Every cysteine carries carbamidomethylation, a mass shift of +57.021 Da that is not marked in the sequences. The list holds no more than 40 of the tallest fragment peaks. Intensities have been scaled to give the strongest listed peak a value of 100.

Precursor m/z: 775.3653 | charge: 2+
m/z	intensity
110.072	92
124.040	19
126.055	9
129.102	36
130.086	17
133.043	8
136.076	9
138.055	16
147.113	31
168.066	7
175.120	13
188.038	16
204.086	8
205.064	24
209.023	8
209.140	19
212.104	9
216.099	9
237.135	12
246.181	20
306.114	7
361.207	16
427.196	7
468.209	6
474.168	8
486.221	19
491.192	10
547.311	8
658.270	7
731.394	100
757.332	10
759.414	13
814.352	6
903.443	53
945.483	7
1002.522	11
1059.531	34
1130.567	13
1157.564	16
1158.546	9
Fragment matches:
  147.11 y1
  246.18 y2
  361.21 y3
  547.31 y5
  731.39 y7
  903.44 y9
  1059.53 y11
  1130.57 y12
  205.06 b2
  306.11 b3
  491.19 b5
  129.10 y1-H2O
  130.09 y1-NH3
  427.20 b5-CH4SO
  474.17 b5-NH3
  216.10 internal TN
  486.22 internal PSSVD
Plausible peptides:
1. GM[+15.9949]TNAGVGDPSSVDVK	99%
Calculated mass: 1548.7090 Da
Precursor mass error: +4.6 ppm
Backbone bonds with an ion: 10 of 15
Source protein: Fibronectin type III domain protein (M513_12098, A0A085LPX0)
Residues: 1075-1090
Observed mass: 1548.716 Da

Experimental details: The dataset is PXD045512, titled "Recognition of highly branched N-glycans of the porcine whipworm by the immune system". Organism(s): Trichuris suis. The protein sample was treated with trypsin for digestion. Note that the instrument was Q Exactive.